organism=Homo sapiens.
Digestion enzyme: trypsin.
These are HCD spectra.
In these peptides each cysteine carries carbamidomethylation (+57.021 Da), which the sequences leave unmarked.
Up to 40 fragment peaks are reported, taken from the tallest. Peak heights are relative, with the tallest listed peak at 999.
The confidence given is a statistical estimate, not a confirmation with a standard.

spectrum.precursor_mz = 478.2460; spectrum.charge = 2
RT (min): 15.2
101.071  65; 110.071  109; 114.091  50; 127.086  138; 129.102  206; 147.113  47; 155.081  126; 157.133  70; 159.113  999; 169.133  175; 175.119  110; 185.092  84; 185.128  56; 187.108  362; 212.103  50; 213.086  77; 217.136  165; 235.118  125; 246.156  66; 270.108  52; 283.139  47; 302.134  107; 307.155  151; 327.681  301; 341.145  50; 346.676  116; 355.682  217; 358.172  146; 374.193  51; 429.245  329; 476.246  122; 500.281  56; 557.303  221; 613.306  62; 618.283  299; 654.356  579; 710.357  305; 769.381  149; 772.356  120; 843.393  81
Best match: SVDPGAPNAK (high)
Molecular formula: C40H66N12O15; Matched intensity: 60%; Protein match: Talin-2 (TLN2, Q9Y4G6); Residues: 1325-1334; Species: Homo sapiens; Neutral mass: 954.477 Da; Termini: one end was not made by the enzyme; Order taken from the database: S1-V2, P7-A9
Peak annotations: 127.086 = internal PG-28, 129.102 = y1-18, 147.113 = y1, 155.081 = internal PG, 159.113 = a2, 185.092 = internal DP-28, 187.108 = b2, 212.103 = internal PN, 213.086 = internal DP, 270.108 = internal DPG, 283.139 = internal APN, 302.134 = b3, 327.681 = y7^2, 341.145 = internal DPGA, 429.245 = y4, 500.281 = y5, 557.303 = y6, 654.356 = y7, 769.381 = y8